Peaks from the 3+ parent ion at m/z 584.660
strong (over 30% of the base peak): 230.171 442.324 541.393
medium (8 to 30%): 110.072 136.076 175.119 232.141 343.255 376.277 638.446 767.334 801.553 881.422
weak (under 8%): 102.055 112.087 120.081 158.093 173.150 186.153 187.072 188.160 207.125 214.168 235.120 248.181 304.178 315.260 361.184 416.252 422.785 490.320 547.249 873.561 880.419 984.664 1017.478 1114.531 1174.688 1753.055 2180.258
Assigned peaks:
ion	m/z
y1 +R	175.119
y2 +G	232.141
y3 +E	361.184
y5 +GE	547.249
y7 +GY	767.334
y8 +L	880.419
y9 +H	1017.478
y10 +P	1114.531
b1 +[+229.1629]-I	343.255
b2 +V	442.324
b3 +V	541.393
b4 +P	638.446
y1-NH3	158.093
a1	315.260
internal GE	187.072
internal PH-CO	207.125
internal PH	235.120
imm. E	102.055
imm. H	110.072
imm. R-NH3	112.087
imm. Y	136.076
intact tag	230.171
What it could be:
- [+229.1629]-IVVPPHLGYGEEGR | secure, 99%
Mods: a TMT 6/10/11-plex tag on the N-terminus; Calculated mass: 1750.9569 Da; Matched intensity: 81%; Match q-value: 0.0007; Protein: Peptidyl-prolyl cis-trans isomerase FKBP9 (FKBP9, O95302); Taxon: Homo sapiens; Neutral mass: 1750.958 Da; Stretches of unproven order: G8-Y9, G10-E11

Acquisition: Source organism: Homo sapiens. Conditions of this sample: strain: iPSC line with NKX2-1 GFP and SFTPC tdTomato reporters; material: iPSC-derived alveolar epithelial type 2 cells; genotype: doxycycline-inducible KRAS G12D in AAVS1; extract: whole proteome; tmt mix: doxycycline vs vehicle. The digesting enzyme was trypsin. Tandem mass spectra were obtained on Q Exactive HF-X. Where isotope peaks gave a fragment's charge, it was converted to its singly charged m/z.